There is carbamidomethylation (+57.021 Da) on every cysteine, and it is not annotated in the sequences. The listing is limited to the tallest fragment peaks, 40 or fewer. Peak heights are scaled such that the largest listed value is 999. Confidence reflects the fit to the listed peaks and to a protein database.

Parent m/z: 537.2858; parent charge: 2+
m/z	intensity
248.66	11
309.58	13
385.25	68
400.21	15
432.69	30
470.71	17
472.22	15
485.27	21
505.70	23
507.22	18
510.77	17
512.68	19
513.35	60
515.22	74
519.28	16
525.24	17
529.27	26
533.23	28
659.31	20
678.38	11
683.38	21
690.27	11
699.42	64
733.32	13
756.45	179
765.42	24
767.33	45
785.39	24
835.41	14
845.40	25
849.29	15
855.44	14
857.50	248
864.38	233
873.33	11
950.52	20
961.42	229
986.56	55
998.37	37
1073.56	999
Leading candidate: SETGWKPLR - 99%
Calculated monoisotopic mass: 1072.5665 Da
Mass error: -8.8 ppm
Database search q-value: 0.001
Specificity: one end was not made by the enzyme
Fragment matches: 385.25 y3, 485.27 y8-NH3++, 513.35 y4, 699.42 y5, 756.45 y6, 857.50 y7, 986.56 y8

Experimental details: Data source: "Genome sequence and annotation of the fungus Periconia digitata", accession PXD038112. This sample is of Periconia digitata origin. Sample details: strain: Y3 (CNCM I-4278); material: mycelium. The digesting enzyme was trypsin. Instrument used: timsTOF Pro.